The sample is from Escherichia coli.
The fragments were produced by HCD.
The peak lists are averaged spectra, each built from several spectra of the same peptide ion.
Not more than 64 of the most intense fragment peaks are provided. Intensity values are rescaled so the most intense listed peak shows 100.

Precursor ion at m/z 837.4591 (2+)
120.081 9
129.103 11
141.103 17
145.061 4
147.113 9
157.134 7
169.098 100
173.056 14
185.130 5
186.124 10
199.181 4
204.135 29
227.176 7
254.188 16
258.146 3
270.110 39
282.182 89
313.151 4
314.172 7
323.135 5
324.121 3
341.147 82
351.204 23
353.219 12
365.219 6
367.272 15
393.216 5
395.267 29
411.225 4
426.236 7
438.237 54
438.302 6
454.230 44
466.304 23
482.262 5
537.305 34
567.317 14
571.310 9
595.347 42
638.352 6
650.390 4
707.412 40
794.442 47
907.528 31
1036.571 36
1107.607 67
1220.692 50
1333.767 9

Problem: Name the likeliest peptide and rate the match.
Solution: [+43.0058]-EPAILAEISGIVSFGK (prob. 0.99)

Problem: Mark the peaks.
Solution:
y1	147.113
y2	204.135
y3	351.204
y4	438.237
y5	537.305
y6	650.390
y7	707.412
y8	794.442
y9	907.528
y10	1036.571
y11	1107.607
y12	1220.692
y13	1333.767
b1	173.056
b2	270.110
b3	341.147
b4	454.230
b5	567.317
b6	638.352
y1-18	129.103
y2-18	186.124
b3-18	323.135
a1	145.061
a3	313.151
a4	426.236
internal-PA-28	141.103
internal-AI-28	157.134
internal-PA	169.098
internal-AI	185.130
internal-IL-28	199.181
internal-IL	227.176
internal-ISG	258.146
internal-PAI	282.182
internal-LAE	314.172
internal-PAIL	395.267
internal-PAILA	466.304
internal-PAILAE	595.347
immonium F	120.081

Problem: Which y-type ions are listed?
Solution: y1, y2, y3, y4, y5, y6, y7, y8, y9, y10, y11, y12 and y13.

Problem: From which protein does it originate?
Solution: DNA-directed RNA polymerase subunit beta' (rpoC, P0A8T7), residues 1152 to 1167.

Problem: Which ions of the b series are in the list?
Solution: b1, b2, b3, b4, b5 and b6.

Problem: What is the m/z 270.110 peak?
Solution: The signal at m/z 270.110 corresponds to b2, namely the first 2 residues (EP), charge 1+.